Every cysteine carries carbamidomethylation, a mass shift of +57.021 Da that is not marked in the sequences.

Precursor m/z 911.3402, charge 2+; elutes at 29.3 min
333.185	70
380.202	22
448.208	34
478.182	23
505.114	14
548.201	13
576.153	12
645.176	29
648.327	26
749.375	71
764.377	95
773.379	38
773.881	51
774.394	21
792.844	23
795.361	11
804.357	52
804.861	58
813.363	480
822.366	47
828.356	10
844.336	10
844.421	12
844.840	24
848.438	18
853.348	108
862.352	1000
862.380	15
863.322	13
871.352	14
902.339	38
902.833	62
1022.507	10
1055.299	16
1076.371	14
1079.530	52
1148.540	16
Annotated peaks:
- 333.185: y3+ +GTR
- 448.208: y4+ +D
- 648.327: y6+ +SL
- 749.375: y7+ +T
- 848.438: y8+ +V
- 1022.507: y10+ +SS
- 1079.530: y11+ +G
- 505.114: b3+ +S(+79.97)RT(+79.97)
- 576.153: b4+ +A
- 1148.540: y12-H3PO4+
- 478.182: b4-H3PO4+
- 645.176: b5-H3PO4+
- 1055.299: b9-H2O+
- 1076.371: b10-H3PO4+
- 862.352: prec-H3PO4++
- 902.339: prec-H2O++
- 902.833: prec-NH3++
Suggested sequence: S(+79.97)RT(+79.97)AS(+79.97)GSSVTSLDGTR - very likely, 85%; or other - long shot, 15%
Modified residues: phosphorylation on S1, phosphorylation on T3 and phosphorylation on S5
Calculated mass: 1820.6744 Da
Error: -4.7 ppm
Intensity explained: 57%
Backbone bonds with an ion: 9 of 15
Organism: Homo sapiens
Measured neutral mass: 1820.666 Da
Order not fixed by the main ion series: S1-T3, S11-L12, G14-R16

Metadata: Organism: Homo sapiens. The proteins were cleaved with trypsin. Instrument | autoflex.